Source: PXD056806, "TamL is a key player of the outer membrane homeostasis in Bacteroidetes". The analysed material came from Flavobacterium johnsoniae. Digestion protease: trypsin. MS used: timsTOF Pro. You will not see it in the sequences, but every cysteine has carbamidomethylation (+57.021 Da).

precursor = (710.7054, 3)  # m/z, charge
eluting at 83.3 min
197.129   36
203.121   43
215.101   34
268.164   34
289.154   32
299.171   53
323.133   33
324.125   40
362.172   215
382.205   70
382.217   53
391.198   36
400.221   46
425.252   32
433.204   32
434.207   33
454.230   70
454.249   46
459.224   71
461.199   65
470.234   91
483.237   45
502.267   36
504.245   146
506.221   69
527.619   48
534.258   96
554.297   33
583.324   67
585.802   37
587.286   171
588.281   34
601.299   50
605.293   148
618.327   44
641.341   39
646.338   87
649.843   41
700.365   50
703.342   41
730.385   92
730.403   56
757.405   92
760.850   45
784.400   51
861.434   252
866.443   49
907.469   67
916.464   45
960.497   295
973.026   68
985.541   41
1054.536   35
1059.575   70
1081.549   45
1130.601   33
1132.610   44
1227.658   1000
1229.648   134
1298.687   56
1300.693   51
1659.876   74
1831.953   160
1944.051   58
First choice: GQITAFDVAPAVVMFLGEHK (99%)
Mods: none
Formula: C98H152N24O27S
Theoretical neutral mass: 2129.0979 Da
Cleavages seen: 14 of 19
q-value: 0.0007
Protein: Outer membrane protein beta-barrel domain-containing protein (Fjoh_1311, A5FKD0)
Protein positions: 130-149
Taxon: Flavobacterium johnsoniae
Precursor neutral mass: 2129.094 Da
Peptide ends: one end was not made by the enzyme
Assigned peaks:
1227.658 → y11
960.497 → y8
861.434 → y7
362.172 → internal FDV
1831.953 → y17
730.385 → y6
470.234 → y4
1659.876 → y15
1059.575 → y9
382.205 → b4-H2O
454.230 → b5-NH3
973.026 → y18^2
583.324 → y5
907.469 → y17-H2O^2
1298.687 → y12
299.171 → b3
601.299 → b6-NH3
400.221 → b4
916.464 → y17^2
618.327 → b6
649.843 → y12^2
641.341 → y12-NH3^2
1054.536 → b11-NH3
268.164 → internal VAP
1130.601 → y10